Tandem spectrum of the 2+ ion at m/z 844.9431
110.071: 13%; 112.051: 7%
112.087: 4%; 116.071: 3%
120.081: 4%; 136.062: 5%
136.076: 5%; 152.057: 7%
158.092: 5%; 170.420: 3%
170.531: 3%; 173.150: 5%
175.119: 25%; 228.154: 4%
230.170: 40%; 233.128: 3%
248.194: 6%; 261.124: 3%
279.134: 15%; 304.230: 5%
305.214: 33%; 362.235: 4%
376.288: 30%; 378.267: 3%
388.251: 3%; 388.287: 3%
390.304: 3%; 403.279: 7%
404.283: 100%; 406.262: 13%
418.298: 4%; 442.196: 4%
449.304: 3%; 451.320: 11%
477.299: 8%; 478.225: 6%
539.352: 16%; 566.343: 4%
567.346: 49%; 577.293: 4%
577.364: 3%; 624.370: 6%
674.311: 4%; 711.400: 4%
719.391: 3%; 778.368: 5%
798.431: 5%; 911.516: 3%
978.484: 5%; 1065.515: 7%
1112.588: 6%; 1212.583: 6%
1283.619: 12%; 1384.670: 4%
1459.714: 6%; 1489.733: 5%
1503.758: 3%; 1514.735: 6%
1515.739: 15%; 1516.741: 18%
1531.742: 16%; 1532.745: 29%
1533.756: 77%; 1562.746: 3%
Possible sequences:
1. [TMTpro]-TAFSSLSNVSSER (prob. 99%)
Modified residues: a TMTpro tag on the N-terminus | Calculated mass: 1687.8702 Da | Error: +0.9 ppm | Cleavages seen: 9 of 12 | Neutral mass: 1687.872 Da
What each peak is: 112.087 immonium R-NH3, 120.081 immonium F, 158.092 y1-NH3, 175.119 y1, 305.214 tag ion, 378.267 a1, 406.262 b1, 449.304 a2, 477.299 b2, 478.225 y4, 577.293 y5, 624.370 b3, 674.311 y6-NH3, 711.400 b4, 778.368 y7, 798.431 b5, 911.516 b6, 978.484 y9, 1065.515 y10, 1112.588 b8, 1212.583 y11, 1283.619 y12

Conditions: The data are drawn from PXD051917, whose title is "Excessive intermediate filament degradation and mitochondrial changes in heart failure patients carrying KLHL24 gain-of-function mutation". Derived from Homo sapiens. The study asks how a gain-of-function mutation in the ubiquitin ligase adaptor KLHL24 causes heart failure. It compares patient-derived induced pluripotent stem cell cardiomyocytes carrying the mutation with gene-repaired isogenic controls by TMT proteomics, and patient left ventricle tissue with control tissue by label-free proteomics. The digestion used trypsin. MS instrument: Orbitrap Exploris 480 | fragmentation: HCD.